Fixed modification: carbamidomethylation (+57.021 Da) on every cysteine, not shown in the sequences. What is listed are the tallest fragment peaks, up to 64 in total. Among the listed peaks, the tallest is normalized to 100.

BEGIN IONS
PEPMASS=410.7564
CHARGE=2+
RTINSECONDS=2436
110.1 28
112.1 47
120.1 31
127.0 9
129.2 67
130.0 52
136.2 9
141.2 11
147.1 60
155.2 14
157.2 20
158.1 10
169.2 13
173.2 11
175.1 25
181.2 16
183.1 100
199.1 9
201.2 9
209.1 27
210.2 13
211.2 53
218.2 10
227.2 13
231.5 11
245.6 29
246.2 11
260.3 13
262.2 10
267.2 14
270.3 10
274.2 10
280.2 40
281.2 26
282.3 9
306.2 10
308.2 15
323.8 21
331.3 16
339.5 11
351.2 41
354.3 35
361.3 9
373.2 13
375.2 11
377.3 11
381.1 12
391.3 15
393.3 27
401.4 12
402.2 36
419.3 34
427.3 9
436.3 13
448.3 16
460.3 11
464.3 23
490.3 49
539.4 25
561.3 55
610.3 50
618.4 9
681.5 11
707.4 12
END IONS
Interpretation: [+26.0157]-LAAHAAIK (uncertain)
Observed mass: 819.498 Da
Interpreted peaks:
110.1	immonium H
112.1	a(1)
129.2	y(1)-18
147.1	y(1)
183.1	a(2)
211.2	b(2)
260.3	y(2)
270.3	y(5)(2+)
331.3	y(3)
402.2	y(4)
419.3	b(4)
490.3	b(5)
539.4	y(5)
561.3	b(6)
610.3	y(6)
681.5	y(7)

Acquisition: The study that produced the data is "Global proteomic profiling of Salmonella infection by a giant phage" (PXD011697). Sampled organism(s): Salmonella phage SPN3US. The sample: material: cells; medium: M9CA medium with glucose. Proteolysis was carried out with trypsin. Measurements were performed with Orbitrap Fusion Lumos as the instrument. MS2 resolution: low (0.5 m/z tolerance).